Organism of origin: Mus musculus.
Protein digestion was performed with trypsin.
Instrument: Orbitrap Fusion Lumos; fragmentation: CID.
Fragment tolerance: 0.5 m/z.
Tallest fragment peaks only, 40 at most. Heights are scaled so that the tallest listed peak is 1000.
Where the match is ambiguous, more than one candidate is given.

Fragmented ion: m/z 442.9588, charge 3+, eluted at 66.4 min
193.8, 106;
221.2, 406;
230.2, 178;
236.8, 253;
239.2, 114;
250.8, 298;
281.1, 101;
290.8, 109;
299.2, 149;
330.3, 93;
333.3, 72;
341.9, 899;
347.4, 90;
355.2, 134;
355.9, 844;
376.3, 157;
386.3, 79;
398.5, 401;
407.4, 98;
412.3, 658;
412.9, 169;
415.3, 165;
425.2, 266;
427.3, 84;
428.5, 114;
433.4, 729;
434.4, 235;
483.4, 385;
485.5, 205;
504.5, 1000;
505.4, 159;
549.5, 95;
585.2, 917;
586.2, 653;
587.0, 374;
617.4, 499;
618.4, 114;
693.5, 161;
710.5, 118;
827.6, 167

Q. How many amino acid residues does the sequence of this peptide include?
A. 8 residues long.

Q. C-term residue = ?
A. It is lysine (K).

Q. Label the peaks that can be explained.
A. 193.8 [b1++], 250.8 [b2++], 299.2 [b3++], 355.9 [b4++], 376.3 [y1], 386.3 [b1], 412.3 [b5++], 415.3 [y2-H2O], 433.4 [y2], 434.4 [y2 isotope], 504.5 [y3], 505.4 [y3 isotope], 617.4 [y4], 618.4 [y4 isotope], 693.5 [b4-NH3], 710.5 [b4], 827.6 [y6]

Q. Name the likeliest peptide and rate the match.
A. (tmt)-RNPLIAGK(tmt)
Match probability: 0.99
Alternatives: -

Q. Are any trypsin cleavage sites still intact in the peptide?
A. 1, C-terminal to R1.

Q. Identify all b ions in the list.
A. b1, b2, b3, b4 and b5.

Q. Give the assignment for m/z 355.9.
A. The ion b4++ gives the peak at m/z 355.9; it corresponds to the first 4 residues (RNPL), charge 2+.